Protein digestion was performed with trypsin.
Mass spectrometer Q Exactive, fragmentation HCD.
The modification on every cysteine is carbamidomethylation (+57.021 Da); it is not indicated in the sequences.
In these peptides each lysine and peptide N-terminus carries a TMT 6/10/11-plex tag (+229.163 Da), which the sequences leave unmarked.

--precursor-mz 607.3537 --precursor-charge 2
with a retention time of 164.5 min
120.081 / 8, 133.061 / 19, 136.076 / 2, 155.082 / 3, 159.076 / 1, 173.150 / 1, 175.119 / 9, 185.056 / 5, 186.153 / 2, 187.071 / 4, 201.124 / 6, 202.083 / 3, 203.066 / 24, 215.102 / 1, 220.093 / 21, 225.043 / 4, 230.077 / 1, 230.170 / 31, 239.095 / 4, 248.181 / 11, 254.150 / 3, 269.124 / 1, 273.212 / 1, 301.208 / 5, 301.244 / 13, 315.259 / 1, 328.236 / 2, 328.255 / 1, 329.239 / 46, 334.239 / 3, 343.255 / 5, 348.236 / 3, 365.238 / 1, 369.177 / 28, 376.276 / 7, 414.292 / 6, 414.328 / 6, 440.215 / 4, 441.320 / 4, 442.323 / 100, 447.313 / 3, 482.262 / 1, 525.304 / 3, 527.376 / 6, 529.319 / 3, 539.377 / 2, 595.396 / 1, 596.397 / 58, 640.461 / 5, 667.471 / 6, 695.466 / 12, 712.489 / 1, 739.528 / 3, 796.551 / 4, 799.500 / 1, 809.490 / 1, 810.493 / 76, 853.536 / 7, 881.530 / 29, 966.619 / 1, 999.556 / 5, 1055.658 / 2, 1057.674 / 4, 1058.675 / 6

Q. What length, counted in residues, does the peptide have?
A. The peptide is 10 residues long.

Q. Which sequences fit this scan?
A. VLPGVDALSN
Confidence: 99%

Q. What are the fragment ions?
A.
b(2): 442.323
b(6): 810.493
b(4): 596.397
b(1): 329.239
intact tag: 230.170
b(7): 881.530
int. PGVD: 369.177
y(2)-NH3: 203.066
y(2): 220.093
y(1): 133.061
a(1): 301.244
b(5): 695.466
a(7): 853.536
a(5): 667.471
int. LS: 201.124
a(2): 414.328
int. PGVDA: 440.215
int. DA: 187.071
int. PGV: 254.150
y(2)-H2O: 202.083
int. PG: 155.082
b(3): 539.377
int. VD: 215.102
int. DA-CO: 159.076

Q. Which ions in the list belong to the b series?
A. b1, b2, b3, b4, b5, b6 and b7.

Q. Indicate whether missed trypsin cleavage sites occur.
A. None were missed.

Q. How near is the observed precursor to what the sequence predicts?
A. Error in ppm: +1.0 (calculated m/z 607.3531).